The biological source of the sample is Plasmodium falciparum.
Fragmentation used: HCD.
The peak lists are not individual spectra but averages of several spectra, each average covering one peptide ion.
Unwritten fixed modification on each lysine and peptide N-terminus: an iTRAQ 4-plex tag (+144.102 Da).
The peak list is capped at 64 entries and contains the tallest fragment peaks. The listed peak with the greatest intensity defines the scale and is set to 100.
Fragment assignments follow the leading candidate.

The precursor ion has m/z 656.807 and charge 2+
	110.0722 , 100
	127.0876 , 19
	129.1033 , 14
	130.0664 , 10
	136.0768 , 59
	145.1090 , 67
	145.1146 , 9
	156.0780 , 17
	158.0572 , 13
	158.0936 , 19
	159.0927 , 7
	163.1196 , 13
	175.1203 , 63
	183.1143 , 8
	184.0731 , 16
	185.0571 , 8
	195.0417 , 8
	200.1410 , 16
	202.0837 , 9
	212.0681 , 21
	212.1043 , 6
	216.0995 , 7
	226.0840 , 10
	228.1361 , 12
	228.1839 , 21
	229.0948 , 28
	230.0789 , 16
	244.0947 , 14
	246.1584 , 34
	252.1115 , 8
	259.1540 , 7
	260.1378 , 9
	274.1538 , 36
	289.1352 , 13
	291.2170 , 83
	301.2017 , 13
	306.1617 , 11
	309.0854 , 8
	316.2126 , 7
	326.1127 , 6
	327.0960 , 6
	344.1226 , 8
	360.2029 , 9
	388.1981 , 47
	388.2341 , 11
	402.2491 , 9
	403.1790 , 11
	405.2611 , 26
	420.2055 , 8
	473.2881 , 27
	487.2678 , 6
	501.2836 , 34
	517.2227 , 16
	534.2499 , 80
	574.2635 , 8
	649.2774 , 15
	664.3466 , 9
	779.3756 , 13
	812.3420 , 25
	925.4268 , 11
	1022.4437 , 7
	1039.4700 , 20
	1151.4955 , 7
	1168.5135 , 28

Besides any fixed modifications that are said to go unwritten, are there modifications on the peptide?
None to report.

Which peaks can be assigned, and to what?
136.0768	immonium Y
145.1090	whole tag
158.0936	y1-17
175.1203	y1
200.1410	int(NL-28)
202.0837	int(DN-28)
228.1361	int(NL)
229.0948	int(NN)
230.0789	int(DN)
246.1584	a1
274.1538	b1
289.1352	y2-17
306.1617	y2
344.1226	int(DNN)
360.2029	a2
388.1981	b2
403.1790	y3-17
420.2055	y3
473.2881	a3
501.2836	b3
517.2227	y4-17
534.2499	y4
649.2774	y5
664.3466	b4
779.3756	b5
812.3420	y6
925.4268	y7
1022.4437	y8-17
1039.4700	y8

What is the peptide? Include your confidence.
ENLYDNNMR (99%)

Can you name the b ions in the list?
b1, b2, b3, b4 and b5.

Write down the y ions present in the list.
y1, y2, y3, y4, y5, y6, y7 and y8.